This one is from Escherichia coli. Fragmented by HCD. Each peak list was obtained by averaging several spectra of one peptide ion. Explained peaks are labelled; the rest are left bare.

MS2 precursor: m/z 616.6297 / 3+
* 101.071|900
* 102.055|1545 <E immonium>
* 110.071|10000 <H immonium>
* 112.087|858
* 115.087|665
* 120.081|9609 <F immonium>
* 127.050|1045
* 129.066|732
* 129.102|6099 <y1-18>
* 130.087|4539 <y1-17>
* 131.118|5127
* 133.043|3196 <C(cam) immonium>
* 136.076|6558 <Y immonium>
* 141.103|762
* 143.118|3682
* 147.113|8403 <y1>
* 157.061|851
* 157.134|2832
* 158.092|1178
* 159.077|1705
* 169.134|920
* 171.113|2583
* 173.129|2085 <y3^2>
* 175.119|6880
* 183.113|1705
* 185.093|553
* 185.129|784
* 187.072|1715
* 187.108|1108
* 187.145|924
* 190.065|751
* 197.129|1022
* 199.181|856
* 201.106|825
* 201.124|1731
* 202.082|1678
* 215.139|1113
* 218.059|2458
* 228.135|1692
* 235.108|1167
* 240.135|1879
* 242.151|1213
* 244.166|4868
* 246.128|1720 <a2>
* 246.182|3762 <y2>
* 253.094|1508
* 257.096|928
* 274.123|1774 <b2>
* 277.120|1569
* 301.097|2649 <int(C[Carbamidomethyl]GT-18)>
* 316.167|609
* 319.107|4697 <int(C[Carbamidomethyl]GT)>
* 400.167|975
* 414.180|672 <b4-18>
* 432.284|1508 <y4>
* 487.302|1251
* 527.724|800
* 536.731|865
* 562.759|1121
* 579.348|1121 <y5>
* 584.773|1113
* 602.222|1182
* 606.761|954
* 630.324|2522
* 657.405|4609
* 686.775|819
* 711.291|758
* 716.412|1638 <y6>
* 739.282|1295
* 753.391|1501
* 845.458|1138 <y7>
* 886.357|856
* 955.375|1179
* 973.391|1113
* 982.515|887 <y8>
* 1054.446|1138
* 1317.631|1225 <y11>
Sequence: IC[Carbamidomethyl]GTVGDYHEHFSVVK
Confidence in the match: 99%
Modifications: carbamidomethylation on C2
Chemical formula: C82H122N22O25S
Calculated monoisotopic mass: 1846.8672 Da
Bonds covered: 10 of 15
Source protein: NADP-dependent malic enzyme (maeB, P76558)
Protein's organism: Escherichia coli